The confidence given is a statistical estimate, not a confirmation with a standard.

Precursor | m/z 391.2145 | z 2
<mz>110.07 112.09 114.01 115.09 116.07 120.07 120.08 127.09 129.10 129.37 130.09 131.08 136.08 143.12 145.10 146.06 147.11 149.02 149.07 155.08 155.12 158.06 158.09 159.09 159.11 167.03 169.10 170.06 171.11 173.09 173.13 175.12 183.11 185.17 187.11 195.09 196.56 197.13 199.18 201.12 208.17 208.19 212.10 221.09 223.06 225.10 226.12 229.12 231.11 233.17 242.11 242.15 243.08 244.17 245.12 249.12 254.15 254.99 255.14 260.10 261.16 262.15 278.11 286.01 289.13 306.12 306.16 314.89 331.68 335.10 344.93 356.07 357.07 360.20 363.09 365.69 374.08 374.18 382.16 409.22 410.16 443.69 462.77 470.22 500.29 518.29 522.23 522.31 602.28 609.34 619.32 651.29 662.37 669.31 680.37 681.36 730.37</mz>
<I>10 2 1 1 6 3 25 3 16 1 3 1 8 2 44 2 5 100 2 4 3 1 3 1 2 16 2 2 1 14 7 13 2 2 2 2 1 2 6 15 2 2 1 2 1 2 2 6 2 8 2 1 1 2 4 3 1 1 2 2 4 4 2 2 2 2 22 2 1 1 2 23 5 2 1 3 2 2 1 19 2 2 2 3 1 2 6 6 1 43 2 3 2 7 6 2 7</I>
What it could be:
#1 TASLFSR - very high, 99%
Calculated monoisotopic mass: 780.4130 Da
Intensity explained: 33%
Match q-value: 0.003
Observed mass: 780.414 Da
Peak identities:
mz,ion
175.12,y1 +R
262.15,y2 +S
409.22,y3 +F
522.31,y4 +L
609.34,y5 +S
680.37,y6 +A
173.09,b2 +TA
158.09,y1-NH3
245.12,y2-NH3
662.37,y6-H2O
331.68,y6-H2O++
155.08,b2-H2O
242.11,b3-H2O
145.10,a2
112.09,imm(R-NH3)
120.08,imm(F)

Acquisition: Digestion was done with trypsin. Instrument = Q Exactive; fragmentation = HCD.